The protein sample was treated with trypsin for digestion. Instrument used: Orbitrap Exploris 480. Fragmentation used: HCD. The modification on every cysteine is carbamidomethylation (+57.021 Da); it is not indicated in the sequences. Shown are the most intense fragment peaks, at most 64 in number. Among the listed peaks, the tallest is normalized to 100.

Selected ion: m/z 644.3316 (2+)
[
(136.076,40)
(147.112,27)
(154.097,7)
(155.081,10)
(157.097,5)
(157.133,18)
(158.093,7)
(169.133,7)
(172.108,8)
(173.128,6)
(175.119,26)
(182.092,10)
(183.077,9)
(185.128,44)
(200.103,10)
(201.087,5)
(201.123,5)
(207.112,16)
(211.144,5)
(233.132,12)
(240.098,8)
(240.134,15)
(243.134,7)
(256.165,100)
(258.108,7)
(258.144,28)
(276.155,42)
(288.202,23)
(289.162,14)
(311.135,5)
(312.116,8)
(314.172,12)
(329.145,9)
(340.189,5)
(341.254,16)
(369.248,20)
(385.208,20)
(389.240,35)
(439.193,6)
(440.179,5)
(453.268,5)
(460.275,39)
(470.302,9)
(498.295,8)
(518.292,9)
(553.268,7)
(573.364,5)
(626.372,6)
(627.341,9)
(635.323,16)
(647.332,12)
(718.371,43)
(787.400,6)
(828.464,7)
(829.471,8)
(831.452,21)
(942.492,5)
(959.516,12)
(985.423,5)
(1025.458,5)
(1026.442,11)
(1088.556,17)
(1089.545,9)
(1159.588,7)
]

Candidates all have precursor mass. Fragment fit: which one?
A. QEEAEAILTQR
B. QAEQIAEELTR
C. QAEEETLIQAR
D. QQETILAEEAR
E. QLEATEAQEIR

B, peptide QAEQIAEELTR. Series b and y, matched ions: 3 for A, 10 for B, 6 for C, 2 for D and 3 for E.

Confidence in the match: 99%
Ion assignments: 718.371 -> y6; 175.119 -> y1; 831.452 -> y7; 1088.556 -> y9; 635.323 -> prec-H2O++; 647.332 -> y5; 314.172 -> IAE internal; 959.516 -> y8; 182.092 -> b2-H2O; 200.103 -> b2; 329.145 -> b3; 183.077 -> b2-NH3; 518.292 -> y4; 312.116 -> b3-NH3; 172.108 -> a2; 158.093 -> y1-NH3; 553.268 -> b5-NH3; 1159.588 -> y10; 439.193 -> b4-H2O; 440.179 -> b4-NH3; 311.135 -> b3-H2O; 942.492 -> y8-NH3